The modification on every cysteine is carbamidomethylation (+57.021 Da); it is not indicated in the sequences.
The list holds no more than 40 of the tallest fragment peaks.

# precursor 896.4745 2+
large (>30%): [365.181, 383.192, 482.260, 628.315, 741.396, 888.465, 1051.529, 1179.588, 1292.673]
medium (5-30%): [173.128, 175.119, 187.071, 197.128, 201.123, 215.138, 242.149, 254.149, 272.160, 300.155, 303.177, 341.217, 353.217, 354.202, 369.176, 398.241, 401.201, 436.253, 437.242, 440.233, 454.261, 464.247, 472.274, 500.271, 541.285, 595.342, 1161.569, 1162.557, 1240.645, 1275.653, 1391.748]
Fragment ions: 175.119: y1 | 303.177: y3 | 440.233: y4 | 541.285: y5 | 628.315: y6 | 741.396: y7 | 888.465: y8 | 1179.588: y10 | 1292.673: y11 | 1391.748: y12 | 187.071: b2 | 300.155: b3 | 401.201: b4 | 500.271: b5 | 1161.569: y10-H2O | 1162.557: y10-NH3 | 1275.653: y11-NH3 | 383.192: b4-H2O | 482.260: b5-H2O | 595.342: b6-H2O | 272.160: a3 | 472.274: a5 | 173.128: int. TV-CO | 197.128: int. LT-H2O | 201.123: int. TV | 215.138: int. LT | 242.149: int. LQ | 341.217: int. VLQ
Call: EGLTVLQYFISTHGAR
Certainty: very high
Mass error: +1.6 ppm
Explained intensity: 74%
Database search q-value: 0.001
Precursor neutral mass: 1790.934 Da
Order not fixed by the main ion series: E1-G2, Q7-Y8, G14-A15

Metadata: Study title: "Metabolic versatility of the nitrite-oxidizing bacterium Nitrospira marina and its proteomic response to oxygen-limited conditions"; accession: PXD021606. Taxonomy: Nitrospira marina Nb-295. Nitrospira marina Nb-295 genome was analysed and its physiology tested; the proteome was compared between cultures grown at atmospheric O2 (~200 µM) and O2-limiting conditions (~5.6 µM). Cells were harvested in exponential growth from replicate cultures of each treatment and analysed by shotgun proteomics with spectral counting. Experimental condition: strain: Nb-295; material: cells. For digestion, trypsin was used. The data come from Q Exactive.